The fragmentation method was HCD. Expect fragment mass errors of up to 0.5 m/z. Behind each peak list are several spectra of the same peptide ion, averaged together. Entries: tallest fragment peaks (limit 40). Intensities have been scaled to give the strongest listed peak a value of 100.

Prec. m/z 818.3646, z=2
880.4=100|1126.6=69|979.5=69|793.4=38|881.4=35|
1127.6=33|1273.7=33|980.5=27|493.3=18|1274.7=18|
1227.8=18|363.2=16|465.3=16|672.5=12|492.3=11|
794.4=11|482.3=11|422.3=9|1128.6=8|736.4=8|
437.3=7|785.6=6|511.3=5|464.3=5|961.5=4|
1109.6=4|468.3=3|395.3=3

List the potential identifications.
SGAFFFVSGNEASC(cam)R - 99%

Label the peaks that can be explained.
b4 363.2 | y3 422.3 | a5 482.3 | b5-H2O 492.3 | y4 493.3 | y6 736.4 | y7 793.4 | y7+i 794.4 | y8 880.4 | y8+i 881.4 | y9-H2O 961.5 | y9 979.5 | y9+i 980.5 | y10-NH3 1109.6 | y10 1126.6 | y10+i 1127.6 | y11 1273.7 | y11+i 1274.7

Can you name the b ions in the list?
b4.

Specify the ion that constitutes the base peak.
mz=880.4; ion=y8; description=the last 8 residues (SGNEASCR), charge 1+

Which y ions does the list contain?
y3, y4, y6, y7, y8, y9, y10 and y11.